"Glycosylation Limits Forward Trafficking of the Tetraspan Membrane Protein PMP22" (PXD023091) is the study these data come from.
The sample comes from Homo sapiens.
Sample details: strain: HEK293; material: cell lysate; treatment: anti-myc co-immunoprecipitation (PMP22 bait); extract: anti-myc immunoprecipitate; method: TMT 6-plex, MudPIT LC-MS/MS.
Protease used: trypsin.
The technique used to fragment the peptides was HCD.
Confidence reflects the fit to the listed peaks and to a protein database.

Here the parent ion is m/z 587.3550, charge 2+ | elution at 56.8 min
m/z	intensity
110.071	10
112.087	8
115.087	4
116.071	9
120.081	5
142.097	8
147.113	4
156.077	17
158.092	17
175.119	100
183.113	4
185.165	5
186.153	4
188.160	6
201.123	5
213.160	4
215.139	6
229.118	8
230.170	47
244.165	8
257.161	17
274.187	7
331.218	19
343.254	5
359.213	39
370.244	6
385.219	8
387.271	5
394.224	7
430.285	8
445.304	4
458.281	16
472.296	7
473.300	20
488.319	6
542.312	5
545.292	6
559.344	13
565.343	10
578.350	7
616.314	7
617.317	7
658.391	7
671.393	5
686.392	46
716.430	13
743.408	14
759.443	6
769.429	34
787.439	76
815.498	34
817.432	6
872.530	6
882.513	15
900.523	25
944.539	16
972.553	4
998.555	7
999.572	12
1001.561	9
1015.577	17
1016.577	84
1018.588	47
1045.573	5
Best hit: [TMT6plex]-EVEVTLVR (prob. 0.99)
Formula: C49[13C]4H93N12[15N]O16 | Calculated mass: 1172.6968 Da | Precursor error: -1.1 ppm | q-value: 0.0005 | Source protein: Msx2-interacting protein (SPEN, Q96T58) | Organism: Homo sapiens | Residues whose order the peaks leave open: E3-V4
What each peak is: 175.119 -> y1; 787.439 -> b5; 230.170 -> whole tag; 686.392 -> b4; 359.213 -> b1; 769.429 -> b5-H2O; 815.498 -> y7; 900.523 -> b6; 331.218 -> a1; 257.161 -> y2-NH3; 158.092 -> y1-NH3; 458.281 -> b2; 882.513 -> b6-H2O; 716.430 -> y6; 112.087 -> immonium R-NH3; 430.285 -> a2; 229.118 -> VE internal; 274.187 -> y2; 578.350 -> p-H2O++; 488.319 -> y4; 872.530 -> a6; 370.244 -> y3-NH3; 759.443 -> a5; 215.139 -> TL internal; 387.271 -> y3; 201.123 -> VT internal; 185.165 -> LV-CO internal; 183.113 -> VT-H2O internal; 213.160 -> LV internal